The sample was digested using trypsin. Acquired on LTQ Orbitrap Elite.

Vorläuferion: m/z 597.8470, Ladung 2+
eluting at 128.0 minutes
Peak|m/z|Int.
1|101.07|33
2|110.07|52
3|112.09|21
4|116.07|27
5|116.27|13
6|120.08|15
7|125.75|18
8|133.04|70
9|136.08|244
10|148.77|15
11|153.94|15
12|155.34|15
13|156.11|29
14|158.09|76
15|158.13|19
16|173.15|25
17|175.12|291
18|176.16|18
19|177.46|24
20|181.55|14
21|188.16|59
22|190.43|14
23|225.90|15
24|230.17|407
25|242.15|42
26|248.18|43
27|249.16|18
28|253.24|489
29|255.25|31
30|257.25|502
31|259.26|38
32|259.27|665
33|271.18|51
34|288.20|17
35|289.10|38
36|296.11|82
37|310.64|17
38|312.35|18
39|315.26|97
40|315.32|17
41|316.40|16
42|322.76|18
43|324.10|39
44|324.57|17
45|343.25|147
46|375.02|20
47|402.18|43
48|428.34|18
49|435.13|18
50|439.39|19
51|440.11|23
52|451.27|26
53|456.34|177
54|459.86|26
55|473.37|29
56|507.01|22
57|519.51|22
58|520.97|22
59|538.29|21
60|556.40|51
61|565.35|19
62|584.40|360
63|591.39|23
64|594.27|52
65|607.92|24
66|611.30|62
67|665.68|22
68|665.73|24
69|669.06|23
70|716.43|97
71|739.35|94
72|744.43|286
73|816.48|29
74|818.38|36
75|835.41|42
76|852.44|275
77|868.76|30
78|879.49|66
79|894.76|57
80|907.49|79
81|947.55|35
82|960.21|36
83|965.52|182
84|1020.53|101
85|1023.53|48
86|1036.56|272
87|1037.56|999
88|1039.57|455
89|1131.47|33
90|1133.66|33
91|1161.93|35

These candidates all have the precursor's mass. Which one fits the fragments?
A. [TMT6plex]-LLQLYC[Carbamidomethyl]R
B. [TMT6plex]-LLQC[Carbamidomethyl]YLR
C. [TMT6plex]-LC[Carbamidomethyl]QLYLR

B = [TMT6plex]-LLQC[Carbamidomethyl]YLR. Per candidate, the matched b and y ions number 7 for A, 11 for B and 7 for C.

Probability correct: 99%
Explained peaks:
| m/z | ion |
|---|---|
| 175.12 | y1 |
| 288.20 | y2 |
| 451.27 | y3 |
| 611.30 | y4 |
| 739.35 | y5 |
| 852.44 | y6 |
| 343.25 | b1 |
| 456.34 | b2 |
| 584.40 | b3 |
| 744.43 | b4 |
| 907.49 | b5 |
| 158.09 | y1-17 |
| 271.18 | y2-17 |
| 594.27 | y4-17 |
| 835.41 | y6-17 |
| 315.26 | a1 |
| 428.34 | a2 |
| 556.40 | a3 |
| 716.43 | a4 |
| 879.49 | a5 |
| 402.18 | internal LQC[Carbamidomethyl] |
| 101.07 | imm. Q |
| 112.09 | imm. R-17 |
| 133.04 | imm. C(cam) |
| 136.08 | imm. Y |
| 230.17 | cleaved tag |